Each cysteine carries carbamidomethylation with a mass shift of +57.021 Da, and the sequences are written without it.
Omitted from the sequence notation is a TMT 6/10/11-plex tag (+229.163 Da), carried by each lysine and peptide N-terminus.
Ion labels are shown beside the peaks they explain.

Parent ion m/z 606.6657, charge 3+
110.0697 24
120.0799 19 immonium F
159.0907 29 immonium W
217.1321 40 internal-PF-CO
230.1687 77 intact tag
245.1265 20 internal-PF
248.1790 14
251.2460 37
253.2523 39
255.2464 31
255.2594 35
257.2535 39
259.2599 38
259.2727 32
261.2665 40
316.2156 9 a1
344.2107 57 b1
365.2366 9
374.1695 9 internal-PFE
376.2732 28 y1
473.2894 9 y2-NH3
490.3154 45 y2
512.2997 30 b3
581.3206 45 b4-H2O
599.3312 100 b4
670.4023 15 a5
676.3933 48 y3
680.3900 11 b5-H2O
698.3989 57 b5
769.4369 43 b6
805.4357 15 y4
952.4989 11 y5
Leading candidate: NPASVAPFEWNK (confidence 99%)
Theoretical neutral mass: 1816.9878 Da | Intensity explained: 68% | Backbone bonds with an ion: 10 of 11 | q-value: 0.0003 | Precursor neutral mass: 1816.975 Da

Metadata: The sample was taken from Mytilus galloprovincialis. Conditions of this sample: material: oocytes; multiplexed conditions: seawater control, DMSO 1.5 M, ethylene glycol 1.5 M, each cryoprotectant with flash freezing or monitored slow freezing; fraction: 7. Proteolytic enzyme: trypsin. Instrument: LTQ Orbitrap Elite.